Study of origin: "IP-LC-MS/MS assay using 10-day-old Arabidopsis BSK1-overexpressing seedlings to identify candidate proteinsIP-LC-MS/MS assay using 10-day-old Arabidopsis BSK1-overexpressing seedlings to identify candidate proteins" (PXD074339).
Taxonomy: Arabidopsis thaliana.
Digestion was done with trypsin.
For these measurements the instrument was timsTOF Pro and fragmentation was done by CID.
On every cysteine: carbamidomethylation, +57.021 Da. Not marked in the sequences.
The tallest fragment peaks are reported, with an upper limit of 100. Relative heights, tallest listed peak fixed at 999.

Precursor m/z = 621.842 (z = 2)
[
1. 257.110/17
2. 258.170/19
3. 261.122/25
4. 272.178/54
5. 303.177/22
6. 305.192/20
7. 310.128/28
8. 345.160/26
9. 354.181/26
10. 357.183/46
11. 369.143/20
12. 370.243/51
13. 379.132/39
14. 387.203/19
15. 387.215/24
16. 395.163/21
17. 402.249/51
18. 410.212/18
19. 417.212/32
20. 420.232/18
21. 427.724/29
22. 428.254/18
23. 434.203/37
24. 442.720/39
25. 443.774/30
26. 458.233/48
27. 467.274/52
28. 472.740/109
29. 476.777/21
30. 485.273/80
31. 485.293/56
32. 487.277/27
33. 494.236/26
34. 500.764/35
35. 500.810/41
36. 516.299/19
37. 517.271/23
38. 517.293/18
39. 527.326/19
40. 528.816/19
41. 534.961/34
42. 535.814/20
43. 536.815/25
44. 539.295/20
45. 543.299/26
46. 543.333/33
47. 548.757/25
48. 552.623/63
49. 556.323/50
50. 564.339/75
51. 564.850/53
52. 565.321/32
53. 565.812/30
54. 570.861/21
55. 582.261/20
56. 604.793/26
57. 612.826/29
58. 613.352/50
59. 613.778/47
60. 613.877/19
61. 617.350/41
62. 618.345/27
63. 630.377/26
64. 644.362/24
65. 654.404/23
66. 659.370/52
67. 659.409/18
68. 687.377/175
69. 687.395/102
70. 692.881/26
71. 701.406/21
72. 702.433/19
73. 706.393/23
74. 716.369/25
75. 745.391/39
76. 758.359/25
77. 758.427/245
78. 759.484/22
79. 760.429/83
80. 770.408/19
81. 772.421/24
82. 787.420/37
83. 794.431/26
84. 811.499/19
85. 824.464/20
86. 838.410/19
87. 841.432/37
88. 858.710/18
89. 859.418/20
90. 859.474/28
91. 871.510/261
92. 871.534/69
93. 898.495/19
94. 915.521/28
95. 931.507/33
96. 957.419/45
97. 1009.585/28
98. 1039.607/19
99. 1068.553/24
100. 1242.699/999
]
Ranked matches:
#1 DAGKIAGLDVQR	99%
Calculated mass: 1241.6728 Da
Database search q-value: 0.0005
Observed mass: 1241.669 Da
Stretches of unproven order: G3-K4, G7-L8
Annotation: 871.510 (y8), 758.427 (y7), 687.377 (y6), 485.273 (b5), 564.339 (y11²⁺), 402.249 (y3), 841.432 (b9), 354.181 (b4-H2O), 1068.553 (b11), 517.271 (y4), 303.177 (y2), 528.816 (y10²⁺), 1039.607 (y10-NH3)